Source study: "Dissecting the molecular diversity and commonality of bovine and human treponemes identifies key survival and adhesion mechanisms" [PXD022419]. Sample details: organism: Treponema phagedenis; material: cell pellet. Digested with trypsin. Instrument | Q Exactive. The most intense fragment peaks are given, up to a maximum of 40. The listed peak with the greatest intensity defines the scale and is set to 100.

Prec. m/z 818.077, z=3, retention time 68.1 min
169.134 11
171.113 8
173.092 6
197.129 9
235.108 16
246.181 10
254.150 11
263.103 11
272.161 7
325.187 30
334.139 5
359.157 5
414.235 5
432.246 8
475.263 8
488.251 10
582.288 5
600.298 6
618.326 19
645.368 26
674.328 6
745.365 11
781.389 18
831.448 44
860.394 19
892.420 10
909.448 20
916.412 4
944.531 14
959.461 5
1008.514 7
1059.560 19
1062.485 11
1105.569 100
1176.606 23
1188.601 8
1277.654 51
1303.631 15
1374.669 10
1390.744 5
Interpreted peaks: 169.134 (int(PV-CO)); 171.113 (b2+); 173.092 (int(TA)); 197.129 (int(PV)); 235.108 (int(AY)); 246.181 (y2+); 254.150 (b3-H2O+); 272.161 (b3+); 325.187 (b4-H2O+); 359.157 (int(TAAD)); 414.235 (b5+); 432.246 (y4+); 488.251 (int(PVQY)); 582.288 (b7-H2O+); 600.298 (b7+); 618.326 (y5+); 674.328 (int(PVQYW)); 745.365 (int(PVQYWA)); 781.389 (y6+); 892.420 (y7-NH3+); 909.448 (y7+); 916.412 (b10-H2O+); 1008.514 (y8+); 1062.485 (b11+); 1105.569 (y9+); 1176.606 (y10+); 1277.654 (y11+); 1390.744 (y12+)
Suggested sequence: GITAADAYGNQITAPVQYWADVK (prob. 99%)
Modified residues: none | Formula: C111H166N28O35 | Explained intensity: 70% | Bonds covered: 14 of 22 | Observed mass: 2451.209 Da
Apparently also in the isolation window: DFADEDIWGIQTAR, 2+, precursor 818.89. Ions: 263.103 (b2+); 334.139 (b3+); 475.263 (y4+); 645.368 (y6+); 831.448 (y7+); 944.531 (y8+); 1059.560 (y9+); 1188.601 (y10+); 1303.631 (y11+); 1374.669 (y12+)